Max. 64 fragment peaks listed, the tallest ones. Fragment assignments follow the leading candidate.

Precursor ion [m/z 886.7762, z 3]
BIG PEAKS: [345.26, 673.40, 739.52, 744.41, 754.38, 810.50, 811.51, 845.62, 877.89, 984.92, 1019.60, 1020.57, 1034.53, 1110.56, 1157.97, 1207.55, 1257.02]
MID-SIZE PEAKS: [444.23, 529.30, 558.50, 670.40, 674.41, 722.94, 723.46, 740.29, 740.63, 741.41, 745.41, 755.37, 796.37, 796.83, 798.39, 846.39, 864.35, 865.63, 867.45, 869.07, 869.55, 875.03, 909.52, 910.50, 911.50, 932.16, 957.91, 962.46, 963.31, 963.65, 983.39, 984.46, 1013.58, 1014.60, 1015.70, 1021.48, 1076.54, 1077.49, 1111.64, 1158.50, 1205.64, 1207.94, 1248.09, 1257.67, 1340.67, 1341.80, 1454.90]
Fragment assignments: 345.26: y3, 444.23: y4, 558.50: y6, 673.40: y7, 744.41: y8, 845.62: y9, 1076.54: y11, 1205.64: y12, 798.39: b7, 911.50: b8, 1110.56: b10, 1340.67: b12, 957.91: b17 2+, 1157.97: b22 2+, 1207.55: b23 2+, 1257.02: b24 2+, 865.63: y17-H2O 2+, 674.41: y7 isotope, 745.41: y8 isotope, 1111.64: b10 isotope
Best match: VQALQEELAQTEIEC(cam)ATADGGVVVK
How sure: secure
Molecular formula: C112H188N30O42S | Calculated monoisotopic mass: 2657.3218 Da | Source protein: Nucleoid-associated protein (AB1Y20_021387, A0AB34JLF3) | Position in protein: 72-96 | Protein's organism: Prymnesium parvum | Observed mass: 2657.307 Da

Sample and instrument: Sample from Prymnesium parvum. Sample conditions: strain: 12B1; material: lyophilized cell pellet; extract: tryptic peptides (urea/SDS lysate). The protease used was trypsin. Fragmentation by CID; spectra measured on Orbitrap Fusion. Expect fragment mass errors of up to 0.5 m/z.